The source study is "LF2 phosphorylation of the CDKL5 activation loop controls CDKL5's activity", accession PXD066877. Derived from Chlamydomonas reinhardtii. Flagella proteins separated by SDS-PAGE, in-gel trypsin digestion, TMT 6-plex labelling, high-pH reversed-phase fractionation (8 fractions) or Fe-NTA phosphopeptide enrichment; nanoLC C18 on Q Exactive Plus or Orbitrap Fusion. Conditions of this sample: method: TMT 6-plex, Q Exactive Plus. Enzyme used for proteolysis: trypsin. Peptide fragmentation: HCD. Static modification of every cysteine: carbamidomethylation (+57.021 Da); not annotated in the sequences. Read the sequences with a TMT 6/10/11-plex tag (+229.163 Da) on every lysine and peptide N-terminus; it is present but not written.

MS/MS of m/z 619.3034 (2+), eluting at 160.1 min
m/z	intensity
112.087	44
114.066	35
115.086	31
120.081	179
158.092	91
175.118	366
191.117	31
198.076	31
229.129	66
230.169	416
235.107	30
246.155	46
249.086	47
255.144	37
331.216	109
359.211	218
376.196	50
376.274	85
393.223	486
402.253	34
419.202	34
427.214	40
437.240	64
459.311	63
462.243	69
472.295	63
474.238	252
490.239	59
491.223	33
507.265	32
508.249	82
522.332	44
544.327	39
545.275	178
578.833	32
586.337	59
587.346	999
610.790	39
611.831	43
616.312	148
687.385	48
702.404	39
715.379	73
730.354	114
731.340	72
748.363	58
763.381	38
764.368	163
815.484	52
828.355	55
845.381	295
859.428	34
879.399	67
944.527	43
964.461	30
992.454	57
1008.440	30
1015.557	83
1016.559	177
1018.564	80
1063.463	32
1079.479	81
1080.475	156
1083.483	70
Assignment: EDAANN[Deamidated]FAR (secure, 98%)
Calculated mass: 1236.5938 Da
Error: -1.2 ppm
Backbone bonds with an ion: 8 of 8
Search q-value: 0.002
Measured neutral mass: 1236.592 Da
Identified fragments: 112.087 imm R-NH3, 120.081 imm F, 158.092 y1-NH3, 175.118 y1, 229.129 y2-NH3, 230.169 whole tag, 246.155 y2, 331.216 a1, 359.211 b1, 376.196 y3-NH3, 393.223 y3, 474.238 b2, 490.239 y4-H2O, 491.223 y4-NH3, 508.249 y4, 545.275 b3, 610.790 p-NH3(2+), 616.312 b4, 730.354 b5, 764.368 y7, 828.355 b6-NH3, 845.381 b6, 879.399 y8, 964.461 a7, 992.454 b7